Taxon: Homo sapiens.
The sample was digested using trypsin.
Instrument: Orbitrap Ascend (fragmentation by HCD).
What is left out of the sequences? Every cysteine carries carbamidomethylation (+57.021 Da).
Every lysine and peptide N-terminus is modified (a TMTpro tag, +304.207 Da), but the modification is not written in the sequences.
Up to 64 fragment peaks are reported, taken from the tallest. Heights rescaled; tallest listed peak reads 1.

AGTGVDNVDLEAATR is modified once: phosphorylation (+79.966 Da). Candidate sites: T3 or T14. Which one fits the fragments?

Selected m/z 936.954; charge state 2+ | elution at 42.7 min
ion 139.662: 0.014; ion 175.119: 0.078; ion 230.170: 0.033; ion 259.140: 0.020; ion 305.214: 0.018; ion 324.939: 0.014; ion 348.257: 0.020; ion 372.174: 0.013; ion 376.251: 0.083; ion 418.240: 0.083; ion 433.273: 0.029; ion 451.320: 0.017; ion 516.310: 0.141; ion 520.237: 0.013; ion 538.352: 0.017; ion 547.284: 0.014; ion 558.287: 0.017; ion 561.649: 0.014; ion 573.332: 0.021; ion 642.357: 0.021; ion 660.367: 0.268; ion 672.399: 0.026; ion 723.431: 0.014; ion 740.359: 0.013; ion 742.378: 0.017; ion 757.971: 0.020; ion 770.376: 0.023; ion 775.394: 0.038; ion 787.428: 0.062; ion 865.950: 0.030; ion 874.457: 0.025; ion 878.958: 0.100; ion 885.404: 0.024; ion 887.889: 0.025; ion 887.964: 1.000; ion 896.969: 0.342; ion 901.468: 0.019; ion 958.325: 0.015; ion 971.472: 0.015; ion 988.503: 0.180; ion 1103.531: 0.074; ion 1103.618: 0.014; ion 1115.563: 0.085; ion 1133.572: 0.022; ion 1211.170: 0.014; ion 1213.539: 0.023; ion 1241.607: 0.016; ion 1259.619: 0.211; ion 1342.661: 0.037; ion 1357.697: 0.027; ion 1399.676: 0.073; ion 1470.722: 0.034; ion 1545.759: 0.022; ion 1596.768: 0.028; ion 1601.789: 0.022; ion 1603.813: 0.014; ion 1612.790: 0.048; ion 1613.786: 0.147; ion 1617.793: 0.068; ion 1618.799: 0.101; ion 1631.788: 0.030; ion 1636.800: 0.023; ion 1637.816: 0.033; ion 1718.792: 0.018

Checked against y6 at 660.367, y9 at 988.503 and y12 at 1259.619: T3 fits, no fit for T14. The answer is T3, corresponding to AGT(ph)GVDNVDLEAATR.

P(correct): 99%
Ion assignments: y1 175.119, y2-NH3 259.140, intact tag 305.214, a1 348.257, b1 376.251, y4 418.240, b2 433.273, b3-H3PO4 516.310, y5 547.284, b4-H3PO4 573.332, y6-H2O 642.357, y6 660.367, b5-H3PO4 672.399, a5 742.378, b5 770.376, y7 775.394, b6-H3PO4 787.428, y8 874.457, b6 885.404, parent-H3PO4^2 887.964, b7-H3PO4 901.468, y9-NH3 971.472, y9 988.503, y10 1103.531, b9-H3PO4 1115.563, b9 1213.539, y12-H2O 1241.607, y12 1259.619, y13-H3PO4 1342.661, b11-H3PO4 1357.697, y14-H3PO4 1399.676